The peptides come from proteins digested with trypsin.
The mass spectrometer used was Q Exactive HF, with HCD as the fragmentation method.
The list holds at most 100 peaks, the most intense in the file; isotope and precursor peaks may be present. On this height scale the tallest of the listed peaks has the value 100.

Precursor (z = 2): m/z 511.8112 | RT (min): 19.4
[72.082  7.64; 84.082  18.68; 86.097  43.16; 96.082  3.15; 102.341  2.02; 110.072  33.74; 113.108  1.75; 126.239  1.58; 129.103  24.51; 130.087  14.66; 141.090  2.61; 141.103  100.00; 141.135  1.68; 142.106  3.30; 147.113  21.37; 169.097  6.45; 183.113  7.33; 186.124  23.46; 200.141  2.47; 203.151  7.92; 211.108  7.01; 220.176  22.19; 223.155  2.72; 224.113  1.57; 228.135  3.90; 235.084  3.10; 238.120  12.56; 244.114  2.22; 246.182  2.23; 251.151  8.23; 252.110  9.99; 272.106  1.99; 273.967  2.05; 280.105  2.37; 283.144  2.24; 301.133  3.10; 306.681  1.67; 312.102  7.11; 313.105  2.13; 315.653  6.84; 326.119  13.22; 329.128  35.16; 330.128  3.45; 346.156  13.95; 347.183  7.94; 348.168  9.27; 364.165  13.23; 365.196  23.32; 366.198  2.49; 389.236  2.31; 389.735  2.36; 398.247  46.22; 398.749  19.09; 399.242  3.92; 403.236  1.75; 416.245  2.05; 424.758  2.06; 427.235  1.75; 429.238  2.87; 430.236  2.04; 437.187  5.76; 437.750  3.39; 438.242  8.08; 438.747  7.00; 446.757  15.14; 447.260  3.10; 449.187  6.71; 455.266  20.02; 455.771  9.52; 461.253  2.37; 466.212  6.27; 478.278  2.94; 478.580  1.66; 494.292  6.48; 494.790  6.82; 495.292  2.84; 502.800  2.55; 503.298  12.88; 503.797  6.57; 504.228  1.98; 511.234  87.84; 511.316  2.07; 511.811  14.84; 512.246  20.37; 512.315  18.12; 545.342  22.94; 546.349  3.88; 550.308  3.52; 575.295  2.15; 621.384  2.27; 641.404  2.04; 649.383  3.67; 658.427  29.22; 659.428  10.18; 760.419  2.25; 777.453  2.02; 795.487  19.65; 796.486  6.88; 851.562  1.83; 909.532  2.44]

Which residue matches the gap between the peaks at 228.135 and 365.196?
Observed difference: 137.061. Matching residue: histidine (H). Residue mass: 137.059.

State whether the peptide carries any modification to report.
No, none.

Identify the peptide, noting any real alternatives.
NLHIRELK, very high, 99%

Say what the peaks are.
{"147.113": "y1", "545.342": "y4", "658.427": "y5", "795.487": "y6", "398.247": "y6(2+)", "228.135": "b2", "365.196": "b3", "478.278": "b4", "129.103": "y1-H2O", "130.087": "y1-NH3", "641.404": "y5-NH3", "389.735": "y6-NH3(2+)", "211.108": "b2-NH3", "347.183": "b3-H2O", "348.168": "b3-NH3", "461.253": "b4-NH3", "200.141": "a2", "503.298": "p-NH3(2+)", "511.811": "p(2+)", "84.082": "Imm-K-NH3", "86.097": "Imm-L/I", "110.072": "Imm-H", "366.198": "b3 M+1", "398.749": "y6(2+) M+1", "503.797": "p-NH3(2+) M+1", "512.315": "p(2+) M+1", "546.349": "y4 M+1", "659.428": "y5 M+1", "796.486": "y6 M+1"}